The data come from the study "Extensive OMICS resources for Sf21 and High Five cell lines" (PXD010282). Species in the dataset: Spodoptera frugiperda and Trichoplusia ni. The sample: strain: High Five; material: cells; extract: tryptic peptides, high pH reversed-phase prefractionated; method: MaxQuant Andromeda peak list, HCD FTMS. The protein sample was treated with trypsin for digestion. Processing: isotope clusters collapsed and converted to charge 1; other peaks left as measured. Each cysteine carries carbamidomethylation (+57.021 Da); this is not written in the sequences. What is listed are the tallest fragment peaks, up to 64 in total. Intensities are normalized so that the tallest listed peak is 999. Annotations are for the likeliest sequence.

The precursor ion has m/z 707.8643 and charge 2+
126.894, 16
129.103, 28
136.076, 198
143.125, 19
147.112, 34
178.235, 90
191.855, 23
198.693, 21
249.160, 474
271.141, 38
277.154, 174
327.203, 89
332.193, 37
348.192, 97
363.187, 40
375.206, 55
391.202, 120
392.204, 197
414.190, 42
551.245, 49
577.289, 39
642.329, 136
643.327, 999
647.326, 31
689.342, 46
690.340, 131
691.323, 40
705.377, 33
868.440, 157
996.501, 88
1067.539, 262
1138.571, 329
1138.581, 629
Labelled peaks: 147.112 (y1 +K), 363.187 (y3 +SE), 705.377 (y6 +KVD), 868.440 (y7 +Y), 996.501 (y8 +Q), 1067.539 (y9 +A), 1138.571 (y10 +A), 277.154 (b2 +YI), 348.192 (b3 +A), 129.103 (y1-H2O), 249.160 (a2), 271.141 (internal AAQ), 136.076 (imm Y)
Interpretation: YIAAQYKVDSEK
Probability correct: 99%
Modifications: none | Matched intensity: 41% | Cleavages seen: 7 of 11 | Protein: Histone H1C-like (LOC113507344, A0A7E5X0Q8) | Residues: 66-77 | Measured neutral mass: 1413.714 Da | Stretches of unproven order: Y1-I2, K7-D9, S10-E11